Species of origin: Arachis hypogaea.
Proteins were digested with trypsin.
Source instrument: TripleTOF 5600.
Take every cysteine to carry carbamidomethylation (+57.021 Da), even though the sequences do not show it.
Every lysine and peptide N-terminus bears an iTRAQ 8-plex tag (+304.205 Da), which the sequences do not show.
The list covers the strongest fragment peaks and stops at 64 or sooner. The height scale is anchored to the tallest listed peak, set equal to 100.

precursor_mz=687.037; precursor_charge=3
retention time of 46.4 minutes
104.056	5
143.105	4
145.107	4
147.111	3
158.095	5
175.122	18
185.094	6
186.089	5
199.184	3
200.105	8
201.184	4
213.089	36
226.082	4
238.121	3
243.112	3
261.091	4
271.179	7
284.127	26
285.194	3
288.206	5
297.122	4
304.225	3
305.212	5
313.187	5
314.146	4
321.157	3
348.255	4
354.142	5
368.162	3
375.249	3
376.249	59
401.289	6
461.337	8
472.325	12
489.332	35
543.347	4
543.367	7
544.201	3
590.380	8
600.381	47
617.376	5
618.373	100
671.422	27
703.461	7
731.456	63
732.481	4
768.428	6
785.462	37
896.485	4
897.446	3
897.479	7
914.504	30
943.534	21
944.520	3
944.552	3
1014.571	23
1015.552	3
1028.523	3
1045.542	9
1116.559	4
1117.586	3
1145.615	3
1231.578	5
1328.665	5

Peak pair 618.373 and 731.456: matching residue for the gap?
Gap 113.083: leucine or isoleucine (L/I), residue mass 113.084.

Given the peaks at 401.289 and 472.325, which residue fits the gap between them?
The separation is 71.036, consistent with alanine (A) at residue mass 71.037.

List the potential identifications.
{"AIELPDAMENAGAALIR": 0.99}

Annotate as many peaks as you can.
618.373 b3; 731.456 b4; 376.249 b1; 600.381 y6; 785.462 y8; 489.332 b2; 914.504 y9; 671.422 y7; 1014.571 b7; 943.534 b6; 175.122 y1; 472.325 y4; 1045.542 y10; 461.337 a2; 590.380 a3; 271.179 y2-NH3; 543.367 y5; 703.461 a4; 897.479 y9-NH3; 768.428 y8-NH3; 401.289 y3; 1328.665 y13; 305.212 tag ion; 158.095 y1-NH3; 288.206 y2; 186.089 int. NA; 104.056 Imm-M; 313.187 int. GAAL; 314.146 int. NAGA; 261.091 int. ME; 348.255 a1; 896.485 y9-H2O; 1028.523 y10-NH3; 1145.615 b8

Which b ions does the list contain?
b1, b2, b3, b4, b6, b7 and b8.

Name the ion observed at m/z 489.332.
Peak m/z 489.332 -> b2: the first 2 residues (AI), charge 1+.